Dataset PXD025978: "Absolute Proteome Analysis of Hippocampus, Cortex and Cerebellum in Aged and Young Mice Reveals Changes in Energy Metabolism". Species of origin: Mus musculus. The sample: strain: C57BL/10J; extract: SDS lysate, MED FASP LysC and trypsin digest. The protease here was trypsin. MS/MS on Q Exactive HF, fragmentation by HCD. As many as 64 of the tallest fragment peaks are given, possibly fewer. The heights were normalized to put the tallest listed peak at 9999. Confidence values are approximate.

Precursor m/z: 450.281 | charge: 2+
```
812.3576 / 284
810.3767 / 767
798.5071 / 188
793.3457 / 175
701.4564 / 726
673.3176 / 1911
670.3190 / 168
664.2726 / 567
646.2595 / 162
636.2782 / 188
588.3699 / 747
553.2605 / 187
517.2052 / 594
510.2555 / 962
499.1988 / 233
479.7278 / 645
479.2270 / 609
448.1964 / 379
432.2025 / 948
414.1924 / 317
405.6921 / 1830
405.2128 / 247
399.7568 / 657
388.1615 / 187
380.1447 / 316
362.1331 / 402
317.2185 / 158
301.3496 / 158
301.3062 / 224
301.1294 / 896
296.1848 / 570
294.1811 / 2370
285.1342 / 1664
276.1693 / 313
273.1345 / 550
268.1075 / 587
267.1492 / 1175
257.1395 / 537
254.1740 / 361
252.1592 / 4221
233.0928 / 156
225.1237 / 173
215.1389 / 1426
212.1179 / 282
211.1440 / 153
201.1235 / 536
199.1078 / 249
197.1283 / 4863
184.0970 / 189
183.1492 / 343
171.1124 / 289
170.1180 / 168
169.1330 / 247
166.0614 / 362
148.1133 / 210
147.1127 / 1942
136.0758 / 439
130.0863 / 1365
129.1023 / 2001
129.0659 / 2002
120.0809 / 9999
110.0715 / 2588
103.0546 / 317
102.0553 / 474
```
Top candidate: TPLSALGLK (confidence 80%)
Fragment matches: 129.10 is y1-H2O; 130.09 is y1-NH3; 147.11 is y1; 171.11 is a2; 199.11 is b2; 294.18 is b3-H2O; 317.22 is y3; 399.76 is y8++; 588.37 is y6; 701.46 is y7; 798.51 is y8